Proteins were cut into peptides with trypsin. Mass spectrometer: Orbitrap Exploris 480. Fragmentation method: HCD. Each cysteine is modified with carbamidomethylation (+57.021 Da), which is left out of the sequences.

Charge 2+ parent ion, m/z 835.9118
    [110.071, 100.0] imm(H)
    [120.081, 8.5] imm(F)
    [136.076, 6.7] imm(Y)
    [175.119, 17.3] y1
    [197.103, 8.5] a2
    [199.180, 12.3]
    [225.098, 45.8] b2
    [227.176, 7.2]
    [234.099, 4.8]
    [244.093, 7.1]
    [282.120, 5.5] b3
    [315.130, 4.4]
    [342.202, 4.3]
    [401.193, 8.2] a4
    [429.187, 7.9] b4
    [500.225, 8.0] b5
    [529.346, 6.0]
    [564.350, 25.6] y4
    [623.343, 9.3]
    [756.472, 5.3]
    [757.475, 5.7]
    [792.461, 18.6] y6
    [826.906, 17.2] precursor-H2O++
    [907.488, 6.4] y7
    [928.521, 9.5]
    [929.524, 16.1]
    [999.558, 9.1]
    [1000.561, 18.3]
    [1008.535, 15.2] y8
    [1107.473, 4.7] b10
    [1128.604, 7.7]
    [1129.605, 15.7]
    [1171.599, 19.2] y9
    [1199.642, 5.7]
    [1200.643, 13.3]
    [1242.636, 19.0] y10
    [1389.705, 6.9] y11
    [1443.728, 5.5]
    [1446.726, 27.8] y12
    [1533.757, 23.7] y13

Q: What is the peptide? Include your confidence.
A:
1. HSGFAYTDLDLYLR, probability 0.99
Probably co-isolated: LLDQAQAGDNIGALLR, 2+, precursor 834.46. Ions: b2 227.18, b3 342.20, y5 529.35, y7 756.47, y9 928.52, y10 999.56